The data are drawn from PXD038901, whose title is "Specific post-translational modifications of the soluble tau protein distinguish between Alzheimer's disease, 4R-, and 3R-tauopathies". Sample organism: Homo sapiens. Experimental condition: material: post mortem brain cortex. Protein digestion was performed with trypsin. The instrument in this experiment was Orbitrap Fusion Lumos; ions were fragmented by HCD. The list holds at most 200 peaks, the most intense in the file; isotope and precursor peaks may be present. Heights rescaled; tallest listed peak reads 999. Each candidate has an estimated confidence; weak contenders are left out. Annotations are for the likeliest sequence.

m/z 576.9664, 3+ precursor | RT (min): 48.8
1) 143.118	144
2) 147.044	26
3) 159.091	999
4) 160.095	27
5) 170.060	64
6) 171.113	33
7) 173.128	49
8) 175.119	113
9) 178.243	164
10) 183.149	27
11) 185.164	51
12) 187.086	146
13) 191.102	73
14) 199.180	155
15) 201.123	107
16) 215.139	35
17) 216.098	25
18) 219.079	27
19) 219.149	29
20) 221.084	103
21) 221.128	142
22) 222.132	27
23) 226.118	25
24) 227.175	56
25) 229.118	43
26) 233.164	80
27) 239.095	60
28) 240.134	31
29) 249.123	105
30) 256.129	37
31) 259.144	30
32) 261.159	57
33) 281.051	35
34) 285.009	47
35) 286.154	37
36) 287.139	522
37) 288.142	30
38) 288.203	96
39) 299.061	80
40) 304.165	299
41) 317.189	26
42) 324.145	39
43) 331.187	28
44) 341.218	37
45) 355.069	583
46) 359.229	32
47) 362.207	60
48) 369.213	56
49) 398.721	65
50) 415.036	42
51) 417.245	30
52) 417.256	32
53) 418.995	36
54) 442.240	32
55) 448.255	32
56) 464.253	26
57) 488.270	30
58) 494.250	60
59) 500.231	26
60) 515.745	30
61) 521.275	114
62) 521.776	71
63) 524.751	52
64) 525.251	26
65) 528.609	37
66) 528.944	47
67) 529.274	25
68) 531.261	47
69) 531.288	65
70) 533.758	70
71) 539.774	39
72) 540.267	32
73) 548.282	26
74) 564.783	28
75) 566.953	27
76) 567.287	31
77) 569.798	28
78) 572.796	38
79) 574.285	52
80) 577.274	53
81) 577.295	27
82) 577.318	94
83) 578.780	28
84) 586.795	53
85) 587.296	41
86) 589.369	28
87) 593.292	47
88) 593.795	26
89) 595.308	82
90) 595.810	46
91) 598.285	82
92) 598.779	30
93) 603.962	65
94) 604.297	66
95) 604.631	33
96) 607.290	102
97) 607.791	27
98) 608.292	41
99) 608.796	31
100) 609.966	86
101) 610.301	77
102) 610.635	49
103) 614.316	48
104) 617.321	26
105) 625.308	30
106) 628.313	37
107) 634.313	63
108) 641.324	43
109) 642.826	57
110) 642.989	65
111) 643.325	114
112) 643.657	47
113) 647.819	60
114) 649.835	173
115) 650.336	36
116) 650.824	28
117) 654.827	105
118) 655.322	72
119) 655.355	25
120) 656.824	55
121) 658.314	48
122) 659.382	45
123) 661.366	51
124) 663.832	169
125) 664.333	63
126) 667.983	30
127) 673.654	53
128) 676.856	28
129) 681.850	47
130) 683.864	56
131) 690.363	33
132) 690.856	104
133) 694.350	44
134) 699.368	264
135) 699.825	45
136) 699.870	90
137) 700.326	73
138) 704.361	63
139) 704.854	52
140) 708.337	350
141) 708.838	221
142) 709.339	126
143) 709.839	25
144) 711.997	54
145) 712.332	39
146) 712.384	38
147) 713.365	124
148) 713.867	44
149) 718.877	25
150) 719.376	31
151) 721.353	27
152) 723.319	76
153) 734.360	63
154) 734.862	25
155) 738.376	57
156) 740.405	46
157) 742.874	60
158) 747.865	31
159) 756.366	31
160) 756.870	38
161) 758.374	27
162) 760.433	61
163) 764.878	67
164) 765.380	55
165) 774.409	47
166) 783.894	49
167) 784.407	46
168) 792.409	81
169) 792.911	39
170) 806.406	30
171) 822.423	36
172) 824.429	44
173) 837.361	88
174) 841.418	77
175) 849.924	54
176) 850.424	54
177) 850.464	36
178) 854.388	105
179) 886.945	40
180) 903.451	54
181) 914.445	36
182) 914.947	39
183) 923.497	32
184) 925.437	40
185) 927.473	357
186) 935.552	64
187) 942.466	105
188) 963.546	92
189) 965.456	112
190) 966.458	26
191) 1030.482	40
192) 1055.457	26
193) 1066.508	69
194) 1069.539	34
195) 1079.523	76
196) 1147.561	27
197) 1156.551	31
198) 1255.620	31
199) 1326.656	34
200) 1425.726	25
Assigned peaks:
mz,ion
304.17,y2 +WV
171.11,b2 +GI
494.25,b4 +WH
723.32,b6 +ND
837.36,b7 +N
965.46,b8 +K
1066.51,b9 +T
533.76,b9++
607.29,b10++ +F
1326.66,b11 +L
663.83,b11++
1425.73,b12 +V
713.37,b12++
806.41,b13++ +W
286.15,y2-H2O
524.75,b9-H2O++
598.29,b10-H2O++
598.78,b10-NH3++
654.83,b11-H2O++
704.36,b12-H2O++
143.12,a2
362.21,int TFL
159.09,immonium W
160.10,immonium W M+1
525.25,b9-H2O++ M+1
607.79,b10++ M+1
664.33,b11++ M+1
713.87,b12++ M+1
966.46,b8 M+1
ID: GIWHNDNKTFLVWV
Assignment confidence: 0.99
Competing matches: none close
Molecular formula: C83H117N21O20 | Calculated mass: 1727.8784 Da | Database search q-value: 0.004 | Source protein: Creatine kinase B-type (CKB, P12277) | Protein positions: 216-229 | Protein's organism: Homo sapiens | Observed mass: 1727.877 Da | Residues whose order the peaks leave open: G1-I2, W3-H4, N5-D6